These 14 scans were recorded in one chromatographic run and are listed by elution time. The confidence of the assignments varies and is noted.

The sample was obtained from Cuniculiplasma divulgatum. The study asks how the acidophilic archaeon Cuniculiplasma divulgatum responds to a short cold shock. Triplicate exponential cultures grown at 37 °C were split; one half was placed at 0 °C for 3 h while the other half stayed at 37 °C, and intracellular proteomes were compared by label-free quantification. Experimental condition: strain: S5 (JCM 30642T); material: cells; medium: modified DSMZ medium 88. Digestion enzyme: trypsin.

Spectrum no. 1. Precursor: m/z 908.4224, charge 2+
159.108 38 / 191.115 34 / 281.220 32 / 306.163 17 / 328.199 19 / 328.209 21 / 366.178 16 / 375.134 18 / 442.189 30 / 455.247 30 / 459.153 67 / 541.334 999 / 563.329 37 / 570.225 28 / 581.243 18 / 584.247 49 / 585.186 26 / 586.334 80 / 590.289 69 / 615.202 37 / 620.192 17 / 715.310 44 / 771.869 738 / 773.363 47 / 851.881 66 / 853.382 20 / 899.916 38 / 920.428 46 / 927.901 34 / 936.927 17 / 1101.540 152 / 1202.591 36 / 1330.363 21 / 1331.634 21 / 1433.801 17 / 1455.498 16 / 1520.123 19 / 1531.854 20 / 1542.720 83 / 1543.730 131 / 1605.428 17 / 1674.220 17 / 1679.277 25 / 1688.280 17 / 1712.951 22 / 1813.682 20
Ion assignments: {"y10": 1101.540, "y11 +T": 1202.591, "y12 +E": 1331.634, "y14 +PN": 1542.720, "y14²⁺": 771.869, "y15²⁺ +C[+57.0215]": 851.881, "b6": 715.310, "precursor-NH3²⁺": 899.916, "y14 iso1": 1543.730}
Candidate: IC[+57.0215]PNETPEGQNC[+57.0215]GLVK
Chance of being right: 90%
Mods: carbamidomethylation on C2 and carbamidomethylation on C12; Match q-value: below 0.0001; Precursor neutral mass: 1814.830 Da

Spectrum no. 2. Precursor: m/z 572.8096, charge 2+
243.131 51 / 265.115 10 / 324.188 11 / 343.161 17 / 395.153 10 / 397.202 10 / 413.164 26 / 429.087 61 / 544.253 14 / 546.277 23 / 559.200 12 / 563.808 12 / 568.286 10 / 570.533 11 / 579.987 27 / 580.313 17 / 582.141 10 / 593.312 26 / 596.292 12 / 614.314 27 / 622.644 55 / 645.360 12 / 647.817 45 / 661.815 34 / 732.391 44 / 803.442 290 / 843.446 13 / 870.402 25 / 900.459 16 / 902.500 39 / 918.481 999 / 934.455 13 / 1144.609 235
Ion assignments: {"y6": 645.360, "y7 +S": 732.391, "y8 +A": 803.442, "y9 +V": 902.500, "b2 +EL": 243.131, "b3-H2O": 324.188, "precursor-H2O²⁺": 563.808}
Candidate: ELVASVDNGIK
Chance of being right: 90%
Mods: none; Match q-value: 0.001; Taxon: Cuniculiplasma divulgatum; Precursor neutral mass: 1143.605 Da

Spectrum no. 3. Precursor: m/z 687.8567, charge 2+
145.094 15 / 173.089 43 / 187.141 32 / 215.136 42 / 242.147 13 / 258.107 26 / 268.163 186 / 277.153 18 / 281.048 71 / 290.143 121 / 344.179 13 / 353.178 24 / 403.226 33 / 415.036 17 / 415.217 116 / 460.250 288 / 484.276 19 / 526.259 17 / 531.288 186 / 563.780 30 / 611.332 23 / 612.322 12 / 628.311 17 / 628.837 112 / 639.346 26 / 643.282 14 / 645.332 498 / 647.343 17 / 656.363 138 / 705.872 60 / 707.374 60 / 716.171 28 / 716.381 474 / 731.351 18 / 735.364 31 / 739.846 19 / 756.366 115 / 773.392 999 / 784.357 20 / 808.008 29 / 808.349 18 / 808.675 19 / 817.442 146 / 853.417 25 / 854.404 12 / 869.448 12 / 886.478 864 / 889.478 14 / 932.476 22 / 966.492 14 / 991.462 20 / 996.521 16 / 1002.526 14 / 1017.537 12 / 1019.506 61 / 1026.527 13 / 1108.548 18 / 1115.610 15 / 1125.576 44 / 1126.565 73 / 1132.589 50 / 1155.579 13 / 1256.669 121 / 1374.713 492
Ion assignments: {"y7": 817.442, "y8 +D": 932.476, "y9 +S": 1019.506, "y10 +L": 1132.589, "a2": 215.136, "precursor": 1374.713}
Candidate: EILSDPETTTIR
Chance of being right: 90%
Mods: none; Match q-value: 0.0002; Taxon: Cuniculiplasma divulgatum; Precursor neutral mass: 1373.699 Da

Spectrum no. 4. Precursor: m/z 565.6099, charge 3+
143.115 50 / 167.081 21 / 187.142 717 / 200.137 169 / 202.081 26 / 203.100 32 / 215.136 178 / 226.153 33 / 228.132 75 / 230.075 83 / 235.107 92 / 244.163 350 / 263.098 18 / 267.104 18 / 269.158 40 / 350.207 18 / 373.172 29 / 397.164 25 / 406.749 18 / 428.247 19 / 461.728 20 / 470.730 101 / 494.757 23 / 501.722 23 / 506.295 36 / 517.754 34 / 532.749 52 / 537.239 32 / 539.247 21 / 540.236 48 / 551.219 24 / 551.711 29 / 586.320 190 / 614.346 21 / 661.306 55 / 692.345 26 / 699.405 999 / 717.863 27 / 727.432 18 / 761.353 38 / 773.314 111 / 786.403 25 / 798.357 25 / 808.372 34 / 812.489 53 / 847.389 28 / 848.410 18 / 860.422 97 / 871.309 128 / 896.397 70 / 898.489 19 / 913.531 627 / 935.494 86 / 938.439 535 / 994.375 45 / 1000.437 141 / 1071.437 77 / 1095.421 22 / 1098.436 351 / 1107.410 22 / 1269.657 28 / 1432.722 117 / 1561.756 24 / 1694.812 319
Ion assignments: {"y7": 898.489, "y10 +ELE": 1269.657, "y11 +Y": 1432.722, "b2 +DF": 263.098, "y12-H2O": 1561.756, "a2": 235.107, "precursor": 1694.812}
Candidate: DFYELEPHKFQNK
Chance of being right: 90%
Mods: none; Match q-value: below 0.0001; Taxon: Oryctolagus cuniculus; Precursor neutral mass: 1693.808 Da

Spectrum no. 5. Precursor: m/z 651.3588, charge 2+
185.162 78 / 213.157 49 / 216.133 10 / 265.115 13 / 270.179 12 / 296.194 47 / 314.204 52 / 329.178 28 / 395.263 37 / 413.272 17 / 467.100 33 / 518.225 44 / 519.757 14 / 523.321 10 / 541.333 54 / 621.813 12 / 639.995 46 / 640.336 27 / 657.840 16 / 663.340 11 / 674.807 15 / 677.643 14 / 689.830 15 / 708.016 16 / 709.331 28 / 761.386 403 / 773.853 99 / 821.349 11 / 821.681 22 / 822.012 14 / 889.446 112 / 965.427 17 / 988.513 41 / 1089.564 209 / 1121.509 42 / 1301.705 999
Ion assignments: {"y7": 761.386, "y8 +Q": 889.446, "y9 +V": 988.513, "y10 +T": 1089.564, "b2 +VI": 213.157, "b3 +T": 314.204, "b4 +V": 413.272, "b5 +Q": 541.333, "b3-H2O": 296.194, "b4-H2O": 395.263, "b5-H2O": 523.321, "a2": 185.162, "precursor": 1301.705, "int PGSFE": 518.225}
Candidate: VITVQPGSFEPK
Chance of being right: 90%
Mods: none; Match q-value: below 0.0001; Taxon: Cuniculiplasma divulgatum; Precursor neutral mass: 1300.703 Da

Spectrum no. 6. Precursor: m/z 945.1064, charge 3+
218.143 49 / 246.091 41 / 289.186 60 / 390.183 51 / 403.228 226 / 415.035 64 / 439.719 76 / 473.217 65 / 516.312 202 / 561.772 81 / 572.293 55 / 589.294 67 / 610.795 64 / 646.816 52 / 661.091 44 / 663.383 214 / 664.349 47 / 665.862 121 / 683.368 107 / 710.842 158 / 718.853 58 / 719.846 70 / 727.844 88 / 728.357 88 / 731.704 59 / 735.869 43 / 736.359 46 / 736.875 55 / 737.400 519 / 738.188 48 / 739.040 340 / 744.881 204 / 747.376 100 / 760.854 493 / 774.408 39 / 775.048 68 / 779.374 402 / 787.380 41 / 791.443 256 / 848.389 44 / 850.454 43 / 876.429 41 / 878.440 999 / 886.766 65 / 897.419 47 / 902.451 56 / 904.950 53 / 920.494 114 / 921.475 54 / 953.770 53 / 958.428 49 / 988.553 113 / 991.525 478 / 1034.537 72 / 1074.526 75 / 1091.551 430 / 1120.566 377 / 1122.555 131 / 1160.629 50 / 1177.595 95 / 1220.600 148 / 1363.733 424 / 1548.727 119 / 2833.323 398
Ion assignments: {"y10": 1122.555, "y10²⁺": 561.772, "precursor": 2833.323}
Candidate: LATPANWQEGDPGVM[+15.9949]GAPGTLEESYAR
Chance of being right: 60%
Precursor neutral mass: 2832.297 Da

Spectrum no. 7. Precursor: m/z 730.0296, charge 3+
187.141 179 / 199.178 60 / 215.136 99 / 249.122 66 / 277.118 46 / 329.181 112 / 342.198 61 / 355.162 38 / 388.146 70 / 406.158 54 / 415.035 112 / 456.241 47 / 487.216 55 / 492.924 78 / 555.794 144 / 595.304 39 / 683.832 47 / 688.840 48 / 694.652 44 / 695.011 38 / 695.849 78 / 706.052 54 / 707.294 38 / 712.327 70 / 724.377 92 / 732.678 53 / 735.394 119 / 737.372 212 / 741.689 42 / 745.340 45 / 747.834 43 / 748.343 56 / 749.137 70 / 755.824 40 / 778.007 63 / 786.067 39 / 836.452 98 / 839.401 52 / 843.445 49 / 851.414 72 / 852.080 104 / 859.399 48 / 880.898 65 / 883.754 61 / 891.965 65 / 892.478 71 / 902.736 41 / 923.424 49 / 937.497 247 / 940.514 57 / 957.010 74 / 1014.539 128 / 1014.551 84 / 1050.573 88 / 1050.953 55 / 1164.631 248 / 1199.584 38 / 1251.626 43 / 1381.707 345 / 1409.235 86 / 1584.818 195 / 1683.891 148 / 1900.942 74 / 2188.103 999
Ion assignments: {"y9": 1014.551, "y13²⁺": 735.394, "y14 +D": 1584.818, "y15 +V": 1683.891, "y16²⁺ +V": 891.965, "b2 +EF": 277.118, "b3 +E": 406.158, "y6-H2O²⁺": 329.181, "b3-H2O": 388.146, "b4-H2O": 487.216, "a2": 249.122, "precursor-NH3³⁺": 724.377, "precursor": 2188.103}
Candidate: EFEVVDPEKTPLELEASQK
Chance of being right: 90%
Mods: none; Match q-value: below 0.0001; Taxon: Cuniculiplasma divulgatum; Precursor neutral mass: 2187.067 Da

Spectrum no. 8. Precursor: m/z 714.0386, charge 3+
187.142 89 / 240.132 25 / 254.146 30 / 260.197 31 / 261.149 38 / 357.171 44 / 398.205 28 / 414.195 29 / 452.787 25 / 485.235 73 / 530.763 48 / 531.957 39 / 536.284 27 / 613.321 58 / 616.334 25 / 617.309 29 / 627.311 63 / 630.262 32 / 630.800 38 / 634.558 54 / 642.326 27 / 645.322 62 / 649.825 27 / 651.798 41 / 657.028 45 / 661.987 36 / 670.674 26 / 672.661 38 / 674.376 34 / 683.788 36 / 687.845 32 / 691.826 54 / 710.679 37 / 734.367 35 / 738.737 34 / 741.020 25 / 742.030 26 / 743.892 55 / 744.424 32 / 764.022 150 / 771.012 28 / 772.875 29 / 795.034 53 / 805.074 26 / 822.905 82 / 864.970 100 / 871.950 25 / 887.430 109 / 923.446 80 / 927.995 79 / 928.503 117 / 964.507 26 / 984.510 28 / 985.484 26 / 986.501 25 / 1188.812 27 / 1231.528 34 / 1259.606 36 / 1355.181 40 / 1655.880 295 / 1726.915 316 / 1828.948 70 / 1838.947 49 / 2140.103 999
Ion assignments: {"y4": 536.284, "y10": 1259.606, "y14": 1655.880, "y15 +A": 1726.915, "y16²⁺ +Q": 927.995, "b4": 414.195, "b5 +A": 485.235, "precursor": 2140.103, "y16²⁺ iso1": 928.503}
Candidate: GDIQAGIIIHDEQLTFQNK
Chance of being right: 90%
Mods: none; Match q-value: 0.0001; Taxon: Cuniculiplasma divulgatum; Precursor neutral mass: 2139.094 Da

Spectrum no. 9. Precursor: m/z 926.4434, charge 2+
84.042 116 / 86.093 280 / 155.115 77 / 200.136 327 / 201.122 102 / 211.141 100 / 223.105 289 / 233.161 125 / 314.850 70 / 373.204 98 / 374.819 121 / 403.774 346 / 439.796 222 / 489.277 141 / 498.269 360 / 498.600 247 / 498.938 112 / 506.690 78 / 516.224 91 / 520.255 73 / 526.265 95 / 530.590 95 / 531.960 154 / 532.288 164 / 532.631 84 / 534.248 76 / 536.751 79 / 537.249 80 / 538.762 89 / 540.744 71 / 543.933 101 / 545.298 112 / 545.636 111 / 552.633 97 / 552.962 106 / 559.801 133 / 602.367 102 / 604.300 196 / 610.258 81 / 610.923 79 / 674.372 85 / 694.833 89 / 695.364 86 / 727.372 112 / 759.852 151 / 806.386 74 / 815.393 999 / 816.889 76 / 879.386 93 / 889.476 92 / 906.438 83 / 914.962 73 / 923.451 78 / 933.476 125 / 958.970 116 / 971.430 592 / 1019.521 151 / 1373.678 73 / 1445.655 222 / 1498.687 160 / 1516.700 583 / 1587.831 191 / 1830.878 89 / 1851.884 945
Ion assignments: {"y2 +FG": 223.105, "b13²⁺": 694.833, "b14 +G": 1445.655, "b15 +A": 1516.700, "b16²⁺ +L": 815.393, "b15-H2O": 1498.687, "b16-H2O²⁺": 806.386, "precursor": 1851.884}
Candidate: EEKPKEEDGAAGFGALFG
Chance of being right: 60%
Precursor neutral mass: 1850.872 Da

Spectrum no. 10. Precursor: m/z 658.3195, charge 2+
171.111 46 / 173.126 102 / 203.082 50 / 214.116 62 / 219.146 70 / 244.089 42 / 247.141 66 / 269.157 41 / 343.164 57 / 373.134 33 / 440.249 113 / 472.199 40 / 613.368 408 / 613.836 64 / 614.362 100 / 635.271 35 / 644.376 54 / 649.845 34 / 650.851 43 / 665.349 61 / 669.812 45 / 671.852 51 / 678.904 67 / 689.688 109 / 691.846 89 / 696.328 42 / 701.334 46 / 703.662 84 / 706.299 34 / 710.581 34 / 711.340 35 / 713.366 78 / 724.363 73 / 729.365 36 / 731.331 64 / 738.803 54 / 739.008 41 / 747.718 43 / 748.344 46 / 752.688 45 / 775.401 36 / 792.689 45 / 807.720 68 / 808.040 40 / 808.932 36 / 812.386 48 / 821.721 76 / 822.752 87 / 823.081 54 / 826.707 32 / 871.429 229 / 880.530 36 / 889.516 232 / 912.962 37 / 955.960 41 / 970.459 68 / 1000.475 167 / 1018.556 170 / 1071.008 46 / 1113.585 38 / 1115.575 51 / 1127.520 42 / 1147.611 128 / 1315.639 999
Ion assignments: {"y6": 724.363, "y7 +F": 871.429, "y8 +E": 1000.475, "b2 +MA": 203.082, "precursor": 1315.639}
Candidate: MALEFESYGIR
Chance of being right: 90%
Mods: none; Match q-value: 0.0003; Precursor neutral mass: 1314.624 Da

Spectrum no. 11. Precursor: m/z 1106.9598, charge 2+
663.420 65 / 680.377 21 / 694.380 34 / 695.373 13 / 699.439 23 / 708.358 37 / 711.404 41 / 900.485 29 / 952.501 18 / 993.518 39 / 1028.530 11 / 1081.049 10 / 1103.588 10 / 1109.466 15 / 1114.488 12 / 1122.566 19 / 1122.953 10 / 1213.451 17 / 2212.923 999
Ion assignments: {"precursor": 2212.923}
Candidate: AYSNGWYSDC[+57.0215]VTADDFVDK
Chance of being right: 60%
Precursor neutral mass: 2211.905 Da

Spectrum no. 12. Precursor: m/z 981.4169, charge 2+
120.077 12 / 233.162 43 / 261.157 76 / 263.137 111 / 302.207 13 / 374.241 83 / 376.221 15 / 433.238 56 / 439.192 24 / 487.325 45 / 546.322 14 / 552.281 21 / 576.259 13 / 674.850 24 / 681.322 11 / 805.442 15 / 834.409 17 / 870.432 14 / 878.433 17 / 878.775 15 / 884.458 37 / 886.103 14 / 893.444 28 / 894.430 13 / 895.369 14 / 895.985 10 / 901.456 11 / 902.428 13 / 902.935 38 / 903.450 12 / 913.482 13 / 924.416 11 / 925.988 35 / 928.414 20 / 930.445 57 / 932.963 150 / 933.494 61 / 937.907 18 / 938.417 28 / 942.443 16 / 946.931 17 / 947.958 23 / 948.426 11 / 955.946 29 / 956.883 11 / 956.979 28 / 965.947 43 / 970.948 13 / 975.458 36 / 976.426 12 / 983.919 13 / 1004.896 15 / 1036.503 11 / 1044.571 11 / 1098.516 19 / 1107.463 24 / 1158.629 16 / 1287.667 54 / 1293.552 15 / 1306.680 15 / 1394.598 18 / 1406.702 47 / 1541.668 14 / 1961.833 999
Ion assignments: {"y5": 576.259, "y9": 976.426, "y10 +M": 1107.463, "y11 +W": 1293.552, "y12 +T": 1394.598, "y13 +F": 1541.668, "precursor": 1961.833}
Candidate: GYEAFTWMEGDVGDQEK
Chance of being right: 90%
Mods: none; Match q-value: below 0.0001; Taxon: Cuniculiplasma divulgatum; Precursor neutral mass: 1960.819 Da

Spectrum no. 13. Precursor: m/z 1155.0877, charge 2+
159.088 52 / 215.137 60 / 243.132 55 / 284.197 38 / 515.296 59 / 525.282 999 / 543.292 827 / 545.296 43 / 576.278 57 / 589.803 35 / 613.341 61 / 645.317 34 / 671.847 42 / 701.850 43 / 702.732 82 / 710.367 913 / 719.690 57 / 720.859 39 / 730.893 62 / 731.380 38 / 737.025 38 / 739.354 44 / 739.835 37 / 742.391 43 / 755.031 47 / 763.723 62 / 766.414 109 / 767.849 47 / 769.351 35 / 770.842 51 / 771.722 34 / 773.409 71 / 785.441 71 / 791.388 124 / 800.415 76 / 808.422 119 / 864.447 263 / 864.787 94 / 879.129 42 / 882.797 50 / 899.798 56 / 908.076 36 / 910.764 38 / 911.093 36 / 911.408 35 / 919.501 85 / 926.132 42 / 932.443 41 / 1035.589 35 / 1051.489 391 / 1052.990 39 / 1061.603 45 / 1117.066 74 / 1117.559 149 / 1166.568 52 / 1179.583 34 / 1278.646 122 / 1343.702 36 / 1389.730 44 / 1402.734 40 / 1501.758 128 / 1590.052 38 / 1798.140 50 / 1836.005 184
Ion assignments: {"y8": 808.422, "y12": 1166.568, "b3 +IIG": 284.197, "b8": 785.441, "b15": 1501.758, "y8-NH3": 791.388}
Candidate: IIGIASTEPNFGSDVASMTTVAK
Chance of being right: 60%
Precursor neutral mass: 2308.161 Da

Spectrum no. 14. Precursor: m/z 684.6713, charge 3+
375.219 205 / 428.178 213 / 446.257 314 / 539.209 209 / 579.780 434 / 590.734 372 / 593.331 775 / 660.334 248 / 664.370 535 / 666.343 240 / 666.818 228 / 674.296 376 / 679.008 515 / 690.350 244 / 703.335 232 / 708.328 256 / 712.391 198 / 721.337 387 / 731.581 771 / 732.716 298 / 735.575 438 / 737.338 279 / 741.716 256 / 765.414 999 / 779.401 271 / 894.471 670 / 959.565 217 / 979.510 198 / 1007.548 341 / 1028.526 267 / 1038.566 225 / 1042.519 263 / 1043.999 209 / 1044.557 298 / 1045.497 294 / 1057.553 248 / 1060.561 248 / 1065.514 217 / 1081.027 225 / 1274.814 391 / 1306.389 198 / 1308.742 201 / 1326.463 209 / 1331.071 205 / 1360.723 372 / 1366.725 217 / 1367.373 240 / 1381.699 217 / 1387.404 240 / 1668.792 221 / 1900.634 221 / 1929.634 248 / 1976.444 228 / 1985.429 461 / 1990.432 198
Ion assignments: {"y3 +DLK": 375.219, "y4 +A": 446.257, "y5 +F": 593.331, "y6 +A": 664.370, "y7 +T": 765.414, "y8 +E": 894.471, "y9 +I": 1007.548, "b6": 674.296, "y12-H2O": 1360.723, "b4-H2O": 428.178, "precursor-NH3³⁺": 679.008}
Candidate: ESQTEVLEEIETAFADLK
Chance of being right: 90%
Mods: none; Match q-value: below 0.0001; Taxon: Cuniculiplasma divulgatum; Precursor neutral mass: 2050.992 Da